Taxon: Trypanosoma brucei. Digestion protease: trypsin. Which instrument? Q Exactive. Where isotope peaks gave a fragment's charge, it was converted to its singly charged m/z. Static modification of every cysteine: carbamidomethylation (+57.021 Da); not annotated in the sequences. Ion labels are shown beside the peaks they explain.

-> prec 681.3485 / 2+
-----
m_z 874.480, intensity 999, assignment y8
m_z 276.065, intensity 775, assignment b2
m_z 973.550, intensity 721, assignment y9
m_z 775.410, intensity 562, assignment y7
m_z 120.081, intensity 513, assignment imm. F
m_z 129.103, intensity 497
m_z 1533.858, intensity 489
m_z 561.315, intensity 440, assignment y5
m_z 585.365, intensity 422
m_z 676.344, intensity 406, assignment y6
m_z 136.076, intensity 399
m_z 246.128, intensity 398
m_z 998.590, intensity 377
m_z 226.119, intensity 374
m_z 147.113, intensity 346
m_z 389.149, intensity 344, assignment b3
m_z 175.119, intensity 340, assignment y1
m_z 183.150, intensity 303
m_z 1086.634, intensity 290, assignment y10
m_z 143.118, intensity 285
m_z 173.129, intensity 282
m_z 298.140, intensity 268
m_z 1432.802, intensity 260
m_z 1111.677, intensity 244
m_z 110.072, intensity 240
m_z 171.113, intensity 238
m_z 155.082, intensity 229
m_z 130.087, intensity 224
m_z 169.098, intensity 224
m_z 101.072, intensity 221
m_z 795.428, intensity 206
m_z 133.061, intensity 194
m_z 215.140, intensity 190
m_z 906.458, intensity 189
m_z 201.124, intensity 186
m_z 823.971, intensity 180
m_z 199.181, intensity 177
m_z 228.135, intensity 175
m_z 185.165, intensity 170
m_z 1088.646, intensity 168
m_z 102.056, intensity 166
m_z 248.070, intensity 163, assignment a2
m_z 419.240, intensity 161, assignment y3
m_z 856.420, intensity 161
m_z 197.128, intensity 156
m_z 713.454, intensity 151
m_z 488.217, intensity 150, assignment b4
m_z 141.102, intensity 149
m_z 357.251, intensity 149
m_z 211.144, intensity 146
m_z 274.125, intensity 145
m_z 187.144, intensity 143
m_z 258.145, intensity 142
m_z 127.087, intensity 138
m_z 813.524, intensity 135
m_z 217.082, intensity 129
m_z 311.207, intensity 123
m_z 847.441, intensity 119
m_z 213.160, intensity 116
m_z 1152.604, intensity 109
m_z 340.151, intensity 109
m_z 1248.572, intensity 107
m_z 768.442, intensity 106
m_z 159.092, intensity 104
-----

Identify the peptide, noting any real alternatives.
N(deam)CIVVVDAAPFR
Confidence: 99%